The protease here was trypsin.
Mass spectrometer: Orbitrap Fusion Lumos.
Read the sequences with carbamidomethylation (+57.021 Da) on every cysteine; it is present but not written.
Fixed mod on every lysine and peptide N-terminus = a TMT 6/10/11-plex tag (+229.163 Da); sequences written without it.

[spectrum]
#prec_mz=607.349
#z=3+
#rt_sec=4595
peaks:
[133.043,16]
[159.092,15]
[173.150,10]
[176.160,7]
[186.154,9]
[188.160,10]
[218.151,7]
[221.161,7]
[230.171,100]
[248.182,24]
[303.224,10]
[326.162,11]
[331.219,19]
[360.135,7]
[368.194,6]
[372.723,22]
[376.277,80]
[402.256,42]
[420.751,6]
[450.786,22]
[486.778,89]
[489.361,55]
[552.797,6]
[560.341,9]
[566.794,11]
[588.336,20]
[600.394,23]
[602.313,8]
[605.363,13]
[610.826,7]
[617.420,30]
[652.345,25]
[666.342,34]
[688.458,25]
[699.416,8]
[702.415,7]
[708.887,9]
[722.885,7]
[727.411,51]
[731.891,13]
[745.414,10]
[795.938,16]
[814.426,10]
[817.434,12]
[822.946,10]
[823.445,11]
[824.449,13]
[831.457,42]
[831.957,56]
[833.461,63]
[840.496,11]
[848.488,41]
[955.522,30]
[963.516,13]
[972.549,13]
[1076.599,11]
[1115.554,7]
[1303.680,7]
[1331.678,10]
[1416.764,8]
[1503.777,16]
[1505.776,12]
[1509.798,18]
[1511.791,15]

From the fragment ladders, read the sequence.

Precursor (3+) at m/z 607.349: neutral mass 1819.025 Da.

y ions in order from the C-terminus, measured from water plus a proton (19.018):
y1 376.277: +357.259 = K(+229.16)
y2 489.361: +113.084 = L/I
y3 617.420: +128.059 = Q
y4 688.458: +71.038 = A
y5 848.488: +160.030 = C(+57.02)
y6 963.516: +115.028 = D
y7 1076.599: +113.083 = L/I
Between the last y ion and the whole peptide (MH+): 743.43 = residues not identified by this step

b series, read from the N-terminus, starting from a proton (1.007):
b1 331.219: +330.212 = T with the terminal +229.16
b2 402.256: +71.037 = A
b3 588.336: +186.080 = W
b 972.549: +384.213 = residues not identified by this step
b 1331.678: +359.129 = residues not identified by this step
Step from the final b ion to the whole peptide (MH+ - H2O): 470.34 = a gap that could be K(+229.16) + L/I

Across the two ladders, b 588.336 to the complement of y 1076.599: 156.10 = R

The spectrum matches TAWRLDCAQLK, whose calculated mass is 1819.018 Da. The mass differences alone cannot distinguish L from I.

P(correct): 0.99
Fragment ions: 133.043 -> imm(C(cam)); 159.092 -> imm(W); 230.171 -> tag ion; 303.224 -> a(1); 331.219 -> b(1); 360.135 -> int(CAQ); 372.723 -> b(4)²⁺; 376.277 -> y(1); 402.256 -> b(2); 420.751 -> b(5)-NH3²⁺; 486.778 -> b(6)²⁺; 489.361 -> y(2); 560.341 -> a(3); 566.794 -> b(7)²⁺; 588.336 -> b(3); 600.394 -> y(3)-NH3; 602.313 -> b(8)²⁺; 617.420 -> y(3); 666.342 -> b(9)²⁺; 688.458 -> y(4); 722.885 -> b(10)²⁺; 727.411 -> b(4)-NH3; 745.414 -> y(10)²⁺; 831.457 -> y(5)-NH3; 840.496 -> b(5)-NH3; 848.488 -> y(5); 955.522 -> b(6)-NH3; 963.516 -> y(6); 972.549 -> b(6); 1076.599 -> y(7); 1115.554 -> b(7)-NH3; 1303.680 -> a(9); 1331.678 -> b(9)